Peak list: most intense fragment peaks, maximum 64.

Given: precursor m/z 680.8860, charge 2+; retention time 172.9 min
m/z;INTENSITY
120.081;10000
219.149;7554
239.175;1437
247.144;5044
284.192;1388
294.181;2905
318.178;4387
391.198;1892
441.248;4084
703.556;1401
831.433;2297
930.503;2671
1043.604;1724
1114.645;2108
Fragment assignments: 294.181 y2; 441.248 y3; 831.433 y6; 930.503 y7; 1043.604 y8; 1114.645 y9; 247.144 b2; 318.178 b3; 219.149 a2; 391.198 internal NYI; 120.081 immonium F
Best hit: VFALVNYIFFK [high]
Mods: none
Formula: C71H101N13O14
Calculated mass: 1359.7591 Da
Precursor error: -1.2 ppm
Explained intensity: 91%
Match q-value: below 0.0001
Protein's organism: Homo sapiens
Order not shown by the fragments: V1-F2, N6-I8, F10-K11

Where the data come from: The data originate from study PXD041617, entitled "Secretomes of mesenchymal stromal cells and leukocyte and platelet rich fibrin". The sample comes from Homo sapiens. Protein cleavage by trypsin. Fragment spectra were generated by HCD and measured on LTQ Orbitrap Elite.